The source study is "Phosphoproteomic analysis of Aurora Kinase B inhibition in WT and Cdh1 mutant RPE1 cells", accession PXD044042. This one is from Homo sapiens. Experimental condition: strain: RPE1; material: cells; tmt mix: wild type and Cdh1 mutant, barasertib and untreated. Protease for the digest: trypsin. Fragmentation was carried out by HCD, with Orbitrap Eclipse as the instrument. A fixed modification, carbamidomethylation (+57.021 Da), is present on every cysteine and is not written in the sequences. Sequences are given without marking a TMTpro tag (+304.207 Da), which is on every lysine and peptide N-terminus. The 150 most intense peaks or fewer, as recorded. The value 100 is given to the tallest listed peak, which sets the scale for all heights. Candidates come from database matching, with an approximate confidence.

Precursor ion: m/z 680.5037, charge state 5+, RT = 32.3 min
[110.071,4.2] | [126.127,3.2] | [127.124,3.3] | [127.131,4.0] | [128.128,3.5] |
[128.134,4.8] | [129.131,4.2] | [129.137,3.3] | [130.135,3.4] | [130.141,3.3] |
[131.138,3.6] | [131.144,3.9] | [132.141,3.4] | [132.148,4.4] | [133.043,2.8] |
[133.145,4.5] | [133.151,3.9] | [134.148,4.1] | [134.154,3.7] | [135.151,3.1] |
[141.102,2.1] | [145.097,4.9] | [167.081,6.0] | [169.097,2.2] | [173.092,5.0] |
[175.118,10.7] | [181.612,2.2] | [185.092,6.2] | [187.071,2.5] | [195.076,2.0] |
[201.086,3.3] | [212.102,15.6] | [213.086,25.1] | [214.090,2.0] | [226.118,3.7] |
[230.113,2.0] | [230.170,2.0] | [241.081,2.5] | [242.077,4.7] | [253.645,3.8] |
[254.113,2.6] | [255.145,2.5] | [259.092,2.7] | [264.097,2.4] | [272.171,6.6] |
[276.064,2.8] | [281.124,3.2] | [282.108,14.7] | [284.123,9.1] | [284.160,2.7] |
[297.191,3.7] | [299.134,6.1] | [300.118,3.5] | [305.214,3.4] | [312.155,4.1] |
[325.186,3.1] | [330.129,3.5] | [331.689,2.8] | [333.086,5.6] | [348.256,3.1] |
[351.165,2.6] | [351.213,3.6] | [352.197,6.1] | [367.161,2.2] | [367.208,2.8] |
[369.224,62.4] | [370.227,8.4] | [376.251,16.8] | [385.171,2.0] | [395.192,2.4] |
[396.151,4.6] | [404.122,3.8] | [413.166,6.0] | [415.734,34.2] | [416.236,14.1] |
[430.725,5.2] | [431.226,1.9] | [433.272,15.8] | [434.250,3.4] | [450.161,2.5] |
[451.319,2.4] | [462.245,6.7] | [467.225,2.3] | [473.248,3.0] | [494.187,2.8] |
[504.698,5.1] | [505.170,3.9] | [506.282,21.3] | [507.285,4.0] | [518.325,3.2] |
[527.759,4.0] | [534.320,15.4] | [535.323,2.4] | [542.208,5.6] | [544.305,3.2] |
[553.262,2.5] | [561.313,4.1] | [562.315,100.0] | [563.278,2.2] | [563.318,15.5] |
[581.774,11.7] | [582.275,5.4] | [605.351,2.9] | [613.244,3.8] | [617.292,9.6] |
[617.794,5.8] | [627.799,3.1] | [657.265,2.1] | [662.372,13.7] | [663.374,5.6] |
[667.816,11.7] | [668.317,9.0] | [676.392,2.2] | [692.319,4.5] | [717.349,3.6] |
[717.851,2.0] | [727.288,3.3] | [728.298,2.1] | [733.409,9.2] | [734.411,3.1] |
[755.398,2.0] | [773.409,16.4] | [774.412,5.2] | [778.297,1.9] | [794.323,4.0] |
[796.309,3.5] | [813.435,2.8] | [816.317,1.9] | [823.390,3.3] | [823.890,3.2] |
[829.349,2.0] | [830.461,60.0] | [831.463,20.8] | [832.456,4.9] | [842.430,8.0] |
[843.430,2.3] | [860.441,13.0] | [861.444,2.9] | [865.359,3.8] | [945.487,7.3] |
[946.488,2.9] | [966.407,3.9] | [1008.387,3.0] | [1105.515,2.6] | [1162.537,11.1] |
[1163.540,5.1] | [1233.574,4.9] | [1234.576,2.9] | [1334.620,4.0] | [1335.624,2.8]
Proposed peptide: AGEPNS[+79.9663]PDAEEANSPDVTAGCDPAGVHPPR (60%); or AGEPNSPDAEEANS[+79.9663]PDVTAGCDPAGVHPPR (40%)
Same sequence; the site is what is uncertain.
Peak labels for the leading candidate:
y(1): 175.118
y(2): 272.171
y(3): 369.224
y(4): 506.282
y(4)++: 253.645
y(5): 605.351
y(6): 662.372
y(6)++: 331.689
y(7): 733.409
y(7)++: 367.208
y(8): 830.461
y(8)++: 415.734
y(9): 945.487
y(9)++: 473.248
y(10): 1105.515
y(10)++: 553.262
y(11): 1162.537
y(11)++: 581.774
y(12): 1233.574
y(12)++: 617.292
y(13): 1334.620
y(13)++: 667.816
y(14)++: 717.349
y(16)++: 823.390
b(1): 376.251
b(2): 433.272
b(3): 562.315
b(5): 773.409
y(2)-NH3: 255.145
y(3)-H2O: 351.213
y(3)-NH3: 352.197
y(8)-NH3: 813.435
b(3)-H2O: 544.305
b(5)-H2O: 755.398
b(6)-H3PO4: 842.430
a(1): 348.256
a(3): 534.320
int PA-CO: 141.102
int TA-CO: 145.097
int SP-H2O: 167.081
int PA: 169.097
int TA: 173.092
int SP: 185.092
int GE: 187.071
int AE: 201.086
int PN: 212.102
int PD: 213.086
int PAG: 226.118
int TAG: 230.113
int EE-H2O: 241.081
int EE: 259.092
int CD: 276.064
int NSP-H2O: 281.124
int SPD-H2O: 282.108
int GEP: 284.123
int NSP: 299.134
int SPD: 300.118
int PDV: 312.155
int PAGV: 325.186
int AEE: 330.129
int GCD: 333.086
int AGCD: 404.122
int PDAE: 413.166
int PAGVH: 462.245
int PDAEE: 542.208
int PDAEEA: 613.244
immonium H: 110.071
immonium C(cam): 133.043
tag ion: 305.214
reporter: 126.127
reporter: 127.124
reporter: 127.131
reporter: 128.128
reporter: 128.134
reporter: 129.131
reporter: 129.137
reporter: 130.135
reporter: 130.141
reporter: 131.138
reporter: 131.144
reporter: 132.141
reporter: 132.148
reporter: 133.145
reporter: 133.151
reporter: 134.148
reporter: 134.154
reporter: 135.151
int PD M+1: 214.090
y(3) M+1: 370.227
y(8)++ M+1: 416.236
y(4) M+1: 507.285
a(3) M+1: 535.323
b(3) M+1: 563.318
y(11)++ M+1: 582.275
y(12)++ M+1: 617.794
y(6) M+1: 663.374
y(13)++ M+1: 668.317
y(14)++ M+1: 717.851
y(7) M+1: 734.411
b(5) M+1: 774.412
y(16)++ M+1: 823.890
y(8) M+1: 831.463
b(6)-H3PO4 M+1: 843.430
y(9) M+1: 946.488
y(11) M+1: 1163.540
y(12) M+1: 1234.576
y(13) M+1: 1335.624